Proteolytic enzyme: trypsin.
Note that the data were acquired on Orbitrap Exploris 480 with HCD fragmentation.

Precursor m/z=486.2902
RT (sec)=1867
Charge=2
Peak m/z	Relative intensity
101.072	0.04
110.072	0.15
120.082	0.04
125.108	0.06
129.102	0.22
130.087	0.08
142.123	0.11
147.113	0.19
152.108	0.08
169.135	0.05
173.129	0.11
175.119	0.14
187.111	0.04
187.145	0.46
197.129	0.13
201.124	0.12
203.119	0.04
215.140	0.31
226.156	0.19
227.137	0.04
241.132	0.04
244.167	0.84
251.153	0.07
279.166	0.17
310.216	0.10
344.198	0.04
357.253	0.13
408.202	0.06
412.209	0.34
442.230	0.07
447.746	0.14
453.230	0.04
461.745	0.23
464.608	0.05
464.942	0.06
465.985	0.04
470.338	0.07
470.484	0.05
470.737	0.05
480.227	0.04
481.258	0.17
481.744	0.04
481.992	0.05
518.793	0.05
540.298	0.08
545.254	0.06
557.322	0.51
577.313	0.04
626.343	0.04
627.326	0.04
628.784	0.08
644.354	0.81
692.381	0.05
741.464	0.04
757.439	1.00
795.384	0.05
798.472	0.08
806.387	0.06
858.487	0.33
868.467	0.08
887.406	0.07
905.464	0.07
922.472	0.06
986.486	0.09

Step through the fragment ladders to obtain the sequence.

The neutral mass of the precursor (m/z 486.2902, 2+) is 970.566 Da.

y ladder, starting at 19.018 for water plus a proton, read from the C-terminus:
y1 175.119: +156.101 = R
y(n) 557.322: +382.203 = unidentified residues
y(n) 644.354: +87.032 = S
y(n) 757.439: +113.085 = L/I
y(n) 858.487: +101.048 = T
What remains between the final y ion and the whole peptide (MH+)? 113.09 = L/I

The steps fix LTLS[gap 382.203]R, where a mass stands for residues that they leave open. Any L could be I.

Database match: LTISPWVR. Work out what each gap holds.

382.203: PWV, 382.200 by calculation
Its calculated mass is 970.560 Da, and the precursor gives 970.566.

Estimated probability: 99%
Marked peaks: 175.119 (y1), 557.322 (y4), 279.166 (y4++), 644.354 (y5), 757.439 (y6), 858.487 (y7), 215.140 (b2), 540.298 (y4-NH3), 626.343 (y5-H2O), 627.326 (y5-NH3), 197.129 (b2-H2O), 310.216 (b3-H2O), 187.145 (a2), 173.129 (IS-CO internal), 201.124 (IS internal)